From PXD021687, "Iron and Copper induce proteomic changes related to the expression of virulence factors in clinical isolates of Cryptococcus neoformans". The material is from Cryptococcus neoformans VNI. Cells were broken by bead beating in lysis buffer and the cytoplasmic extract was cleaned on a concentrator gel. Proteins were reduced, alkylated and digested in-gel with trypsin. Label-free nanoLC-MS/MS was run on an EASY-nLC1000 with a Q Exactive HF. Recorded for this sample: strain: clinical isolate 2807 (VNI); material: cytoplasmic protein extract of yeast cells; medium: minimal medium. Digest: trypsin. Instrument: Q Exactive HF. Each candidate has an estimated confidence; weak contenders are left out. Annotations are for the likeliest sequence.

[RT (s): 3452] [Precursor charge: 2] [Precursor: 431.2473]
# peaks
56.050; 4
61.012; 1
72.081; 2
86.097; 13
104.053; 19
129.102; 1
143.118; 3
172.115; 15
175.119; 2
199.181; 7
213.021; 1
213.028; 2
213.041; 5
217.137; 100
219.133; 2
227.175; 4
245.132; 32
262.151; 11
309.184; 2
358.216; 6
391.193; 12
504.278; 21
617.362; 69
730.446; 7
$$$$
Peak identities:
- 217.137: a2
- 617.362: y5
- 245.132: b2
- 504.278: y4
- 104.053: imm. M
- 86.097: imm. L/I
- 391.193: y3
- 262.151: y2
- 199.181: IL-28 internal
- 730.446: y6
- 358.216: b3
- 227.175: IL internal
- 175.119: y1
- 309.184: y5^2
Candidate: MILIESR
Confidence: very strong
PTMs: none
Mass error: +1.2 ppm
Matched intensity: 89%
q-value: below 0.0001
Protein match: Small subunit ribosomal protein S13e (CNAG_01153, J9VKK2)
Residues: 115-121
Species: Cryptococcus neoformans